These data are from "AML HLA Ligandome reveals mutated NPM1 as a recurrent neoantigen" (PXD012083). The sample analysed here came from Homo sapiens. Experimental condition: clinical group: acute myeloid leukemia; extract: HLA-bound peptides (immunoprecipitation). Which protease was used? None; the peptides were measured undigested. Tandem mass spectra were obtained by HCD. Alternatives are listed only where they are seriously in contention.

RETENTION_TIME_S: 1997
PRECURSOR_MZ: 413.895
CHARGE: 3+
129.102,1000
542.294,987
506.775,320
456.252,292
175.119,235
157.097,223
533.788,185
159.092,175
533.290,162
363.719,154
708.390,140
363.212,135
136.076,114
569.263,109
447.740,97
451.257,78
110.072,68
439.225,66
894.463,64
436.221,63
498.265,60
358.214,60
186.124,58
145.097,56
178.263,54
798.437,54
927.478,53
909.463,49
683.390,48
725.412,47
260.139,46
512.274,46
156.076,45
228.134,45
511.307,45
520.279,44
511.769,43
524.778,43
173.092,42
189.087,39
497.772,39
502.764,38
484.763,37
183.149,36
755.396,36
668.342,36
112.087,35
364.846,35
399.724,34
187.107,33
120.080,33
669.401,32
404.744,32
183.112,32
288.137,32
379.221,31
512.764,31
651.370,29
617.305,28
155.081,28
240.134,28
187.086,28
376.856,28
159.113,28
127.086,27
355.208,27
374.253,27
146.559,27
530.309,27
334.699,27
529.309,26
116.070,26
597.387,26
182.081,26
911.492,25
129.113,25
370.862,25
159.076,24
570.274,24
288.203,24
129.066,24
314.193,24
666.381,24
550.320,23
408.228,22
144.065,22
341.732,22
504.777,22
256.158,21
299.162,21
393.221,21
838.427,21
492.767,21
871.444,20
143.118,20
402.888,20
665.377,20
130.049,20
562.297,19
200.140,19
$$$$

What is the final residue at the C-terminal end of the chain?
The residue is arginine (R).

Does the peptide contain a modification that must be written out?
No, nothing to report.

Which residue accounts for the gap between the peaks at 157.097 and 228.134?
The gap comes to 71.037. The residue that fits is alanine (A), residue mass 71.037.

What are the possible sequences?
#1 GVATWGTVHRR: very high

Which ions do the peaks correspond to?
175.119: y(1)
334.699: y(5)++
725.412: y(6)
363.212: y(6)++
911.492: y(7)
456.252: y(7)++
506.775: y(8)++
542.294: y(9)++
157.097: b(2)
228.134: b(3)
909.463: b(9)
533.290: b(10)++
314.193: y(2)-NH3
451.257: y(3)-NH3
550.320: y(4)-NH3
651.370: y(5)-NH3
708.390: y(6)-NH3
894.463: y(7)-NH3
447.740: y(7)-NH3++
497.772: y(8)-H2O++
498.265: y(8)-NH3++
533.788: y(9)-NH3++
524.778: b(10)-NH3++
129.102: a(2)
200.140: a(3)
145.097: AT-CO internal
155.081: AT-H2O internal
159.076: GT internal
173.092: AT internal
260.139: TW-CO internal
288.137: TW internal
110.072: immonium H
112.087: immonium R-NH3
129.113: immonium R
159.092: immonium W